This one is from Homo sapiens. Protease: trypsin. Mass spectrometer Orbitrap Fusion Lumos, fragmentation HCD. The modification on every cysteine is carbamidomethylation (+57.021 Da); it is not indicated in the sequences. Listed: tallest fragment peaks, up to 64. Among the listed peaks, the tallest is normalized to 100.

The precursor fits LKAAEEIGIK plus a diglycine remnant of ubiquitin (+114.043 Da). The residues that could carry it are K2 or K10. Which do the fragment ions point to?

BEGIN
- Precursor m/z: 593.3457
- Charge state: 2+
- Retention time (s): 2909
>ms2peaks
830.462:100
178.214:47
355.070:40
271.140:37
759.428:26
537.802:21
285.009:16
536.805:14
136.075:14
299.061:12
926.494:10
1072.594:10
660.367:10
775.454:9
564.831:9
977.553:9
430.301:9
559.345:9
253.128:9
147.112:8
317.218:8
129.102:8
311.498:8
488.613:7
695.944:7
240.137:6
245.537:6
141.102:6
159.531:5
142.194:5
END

y4+ at 430.301, y7+ at 759.428 and y8+ at 830.462 can be matched with the modification on K2, but not with it on K10. With the modification at K2, the peptide reads LK(+114.04)AAEEIGIK.

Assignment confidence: 99%
Explained peaks:
- 830.462: y8+
- 759.428: y7+
- 536.805: y9++
- 926.494: b8+
- 1072.594: y9+
- 430.301: y4+
- 559.345: y5+
- 147.112: y1+
- 317.218: y3+
- 129.102: y1-H2O+